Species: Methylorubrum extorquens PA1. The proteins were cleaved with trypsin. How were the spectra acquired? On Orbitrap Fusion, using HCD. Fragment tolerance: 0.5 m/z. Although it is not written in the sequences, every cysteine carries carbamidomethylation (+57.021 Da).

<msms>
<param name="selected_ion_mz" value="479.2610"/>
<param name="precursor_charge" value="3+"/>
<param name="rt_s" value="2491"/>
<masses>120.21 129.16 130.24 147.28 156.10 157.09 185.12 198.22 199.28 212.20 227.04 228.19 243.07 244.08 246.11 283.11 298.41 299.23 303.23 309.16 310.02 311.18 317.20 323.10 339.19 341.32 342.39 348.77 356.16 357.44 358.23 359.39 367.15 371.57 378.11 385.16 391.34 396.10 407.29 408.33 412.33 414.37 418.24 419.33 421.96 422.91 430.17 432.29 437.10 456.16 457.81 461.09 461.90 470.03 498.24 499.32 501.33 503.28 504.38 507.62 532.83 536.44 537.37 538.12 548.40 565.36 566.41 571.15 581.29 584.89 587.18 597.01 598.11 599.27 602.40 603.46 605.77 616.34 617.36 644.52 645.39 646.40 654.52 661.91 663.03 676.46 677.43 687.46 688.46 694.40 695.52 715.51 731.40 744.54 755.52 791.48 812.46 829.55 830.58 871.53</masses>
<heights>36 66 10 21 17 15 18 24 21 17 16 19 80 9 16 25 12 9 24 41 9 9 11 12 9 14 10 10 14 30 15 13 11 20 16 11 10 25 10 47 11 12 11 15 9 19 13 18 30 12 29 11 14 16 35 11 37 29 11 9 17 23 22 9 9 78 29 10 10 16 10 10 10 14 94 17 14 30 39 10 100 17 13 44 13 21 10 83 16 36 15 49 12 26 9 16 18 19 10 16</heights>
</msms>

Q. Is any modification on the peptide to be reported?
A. The answer is no.

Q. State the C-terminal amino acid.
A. Lysine [K].

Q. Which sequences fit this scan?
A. LIRDFPEFDRK
Confidence: high, 99%

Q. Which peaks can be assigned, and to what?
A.
120.21	immonium F
129.16	y1-H2O
303.23	y2
418.24	y3
470.03	y7++
498.24	b4
499.32	b4 isotope
565.36	y4
566.41	y4 isotope
645.39	b5 or b10++
661.91	y10++
694.40	y5
695.52	y5 isotope
791.48	y6
871.53	b7

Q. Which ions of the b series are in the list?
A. b4 and b7.

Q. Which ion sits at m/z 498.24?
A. m/z 498.24 = b4; the first 4 residues (LIRD), charge 1+.

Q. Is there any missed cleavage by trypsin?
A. Count: 2. Location: after R3 and R10.